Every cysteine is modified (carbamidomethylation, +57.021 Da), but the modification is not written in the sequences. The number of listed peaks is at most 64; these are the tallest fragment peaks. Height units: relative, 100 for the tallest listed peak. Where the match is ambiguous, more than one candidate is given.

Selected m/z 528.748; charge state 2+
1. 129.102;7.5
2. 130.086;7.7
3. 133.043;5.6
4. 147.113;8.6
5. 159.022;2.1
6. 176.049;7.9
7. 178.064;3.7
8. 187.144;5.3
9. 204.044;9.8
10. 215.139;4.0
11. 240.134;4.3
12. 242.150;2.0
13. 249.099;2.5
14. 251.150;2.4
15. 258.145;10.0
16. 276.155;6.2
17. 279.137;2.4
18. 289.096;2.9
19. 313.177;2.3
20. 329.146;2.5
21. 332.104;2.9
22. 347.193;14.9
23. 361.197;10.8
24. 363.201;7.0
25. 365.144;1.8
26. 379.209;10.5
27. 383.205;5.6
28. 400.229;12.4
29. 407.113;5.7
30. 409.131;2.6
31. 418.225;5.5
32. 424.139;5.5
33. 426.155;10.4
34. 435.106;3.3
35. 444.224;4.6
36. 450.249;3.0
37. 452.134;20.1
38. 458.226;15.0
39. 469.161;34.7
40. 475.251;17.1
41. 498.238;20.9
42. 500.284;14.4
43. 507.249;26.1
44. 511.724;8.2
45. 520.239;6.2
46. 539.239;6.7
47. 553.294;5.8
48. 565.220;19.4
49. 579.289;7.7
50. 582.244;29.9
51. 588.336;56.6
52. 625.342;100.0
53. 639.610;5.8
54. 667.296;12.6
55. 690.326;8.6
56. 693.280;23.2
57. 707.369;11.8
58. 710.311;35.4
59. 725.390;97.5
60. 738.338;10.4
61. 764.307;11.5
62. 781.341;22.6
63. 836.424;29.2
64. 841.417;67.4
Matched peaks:
147.113	y1 +K
276.155	y2 +E
347.193	y3 +A
475.251	y4 +Q
588.336	y5 +L
725.390	y6 +H
363.201	y6²⁺
204.044	b1 +[Carbamyl]-C
332.104	b2 +Q
469.161	b3 +H
582.244	b4 +L
710.311	b5 +Q
781.341	b6 +A
129.102	y1-H2O
130.086	y1-NH3
258.145	y2-H2O
458.226	y4-NH3
836.424	y7-NH3
418.225	y7-H2O²⁺
452.134	b3-NH3
565.220	b4-NH3
693.280	b5-NH3
764.307	b6-NH3
176.049	a1
520.239	precursor-NH3²⁺
242.150	internal-LQ
251.150	internal-HL
329.146	internal-QAE
379.209	internal-QHL
450.249	internal-HLQA
133.043	imm(C(cam))
Candidates, best first:
1. [Carbamyl]-CQHLQAEK - 0.90
Modified residues: carbamylation on the N-terminus
Calculated mass: 1055.4818 Da
Explained intensity: 57%
Cleavages seen: 7 of 7
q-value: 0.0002
Source protein: Myosin-9 (MYH9, P35579)
Organism: Homo sapiens
Residues the ladder does not order: none

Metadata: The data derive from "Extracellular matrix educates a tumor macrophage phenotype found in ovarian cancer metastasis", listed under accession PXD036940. Organism: Homo sapiens. Experimental condition: clinical group: ovarian cancer metastasis; extract: ECM enrichment, urea solubilization, trypsin digest. Digest: trypsin. Instrument used: Q Exactive.